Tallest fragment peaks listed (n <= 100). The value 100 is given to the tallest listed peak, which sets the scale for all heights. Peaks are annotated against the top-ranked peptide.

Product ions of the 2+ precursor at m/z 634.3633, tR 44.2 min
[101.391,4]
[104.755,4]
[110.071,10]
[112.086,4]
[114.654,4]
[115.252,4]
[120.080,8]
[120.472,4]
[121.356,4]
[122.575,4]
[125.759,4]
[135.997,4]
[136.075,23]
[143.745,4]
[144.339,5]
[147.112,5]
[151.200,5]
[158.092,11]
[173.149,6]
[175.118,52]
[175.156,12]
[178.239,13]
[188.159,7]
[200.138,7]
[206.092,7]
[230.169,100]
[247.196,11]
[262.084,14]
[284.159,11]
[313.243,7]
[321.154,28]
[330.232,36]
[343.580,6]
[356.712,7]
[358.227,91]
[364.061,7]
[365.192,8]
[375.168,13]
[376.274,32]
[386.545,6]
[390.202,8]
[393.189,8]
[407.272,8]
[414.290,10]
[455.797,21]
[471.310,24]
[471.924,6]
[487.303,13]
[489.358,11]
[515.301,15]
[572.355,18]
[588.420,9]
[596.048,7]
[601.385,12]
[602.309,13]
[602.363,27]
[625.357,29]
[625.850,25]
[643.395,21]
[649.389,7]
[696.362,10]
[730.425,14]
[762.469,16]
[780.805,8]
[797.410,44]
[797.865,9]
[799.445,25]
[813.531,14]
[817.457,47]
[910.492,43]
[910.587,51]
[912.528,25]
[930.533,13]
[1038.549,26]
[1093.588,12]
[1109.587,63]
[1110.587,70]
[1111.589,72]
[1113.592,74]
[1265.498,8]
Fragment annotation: y1+ at 175.12; y6+ at 696.36; y7+ at 797.41; y8+ at 910.49; b1+ at 358.23; b2+ at 471.31; b3+ at 572.36; b4+ at 643.40; b5+ at 730.43; b6+ at 817.46; b7+ at 930.53; y1-NH3+ at 158.09; y2-NH3+ at 321.15; y7-H2O++ at 390.20; b6-H2O+ at 799.45; b7-H2O+ at 912.53; a1+ at 330.23; prec-H2O++ at 625.36; prec-NH3++ at 625.85; imm. R-NH3 at 112.09; imm. Y at 136.08; cleaved tag at 230.17
Proposed peptide: [TMT6plex]-QITASSIYR 99%
Modifications: a TMT 6/10/11-plex tag on the N-terminus; Formula: C53[13C]4H95N14[15N]O17; Calculated mass: 1266.7135 Da; Error: -1.1 ppm; Explained intensity: 45%; Bonds covered: 8 of 8; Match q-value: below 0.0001; Precursor neutral mass: 1266.712 Da; Order taken from the database: none

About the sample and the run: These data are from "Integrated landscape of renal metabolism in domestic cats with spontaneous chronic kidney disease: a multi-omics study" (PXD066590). Organism: Felis catus. Recorded for this sample: material: kidney cortex. Enzyme used for proteolysis: trypsin. The experiment used Orbitrap Fusion Lumos as its mass spectrometer.